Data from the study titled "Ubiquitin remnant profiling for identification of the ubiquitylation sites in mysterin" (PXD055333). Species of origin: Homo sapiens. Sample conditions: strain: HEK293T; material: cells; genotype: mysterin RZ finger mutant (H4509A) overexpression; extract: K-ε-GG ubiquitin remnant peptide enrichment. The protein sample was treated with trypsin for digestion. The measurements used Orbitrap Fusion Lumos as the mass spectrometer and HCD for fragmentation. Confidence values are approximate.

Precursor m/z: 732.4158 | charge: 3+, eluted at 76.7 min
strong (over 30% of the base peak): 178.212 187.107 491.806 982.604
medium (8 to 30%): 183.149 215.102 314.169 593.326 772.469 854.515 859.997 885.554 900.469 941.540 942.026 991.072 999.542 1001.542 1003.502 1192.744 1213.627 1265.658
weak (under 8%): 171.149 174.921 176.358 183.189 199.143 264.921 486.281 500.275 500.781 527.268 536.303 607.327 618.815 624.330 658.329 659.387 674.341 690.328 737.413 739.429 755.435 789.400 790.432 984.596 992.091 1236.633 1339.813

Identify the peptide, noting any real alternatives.
DVVYK[GG]HFPIPLINRLEK (99%)

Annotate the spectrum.
659.39,y5+
772.47,y6+
885.55,y7+
982.60,y8+
491.81,y8++
1192.74,y10+
1339.81,y11+
860.00,y13++
941.54,y14++
991.07,y15++
215.10,b2+
314.17,b3+
1003.50,b7+
1213.63,b9+
607.33,b9++
755.44,y6-NH3+
187.11,a2+
171.15,int(VV-CO)
199.14,int(VV)
624.33,int(K[GG]HFP)

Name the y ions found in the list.
y5, y6, y7, y8, y10, y11, y13, y14 and y15.

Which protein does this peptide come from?
E3 ubiquitin-protein ligase RNF213 (RNF213, Q63HN8), residues 3155 to 3171.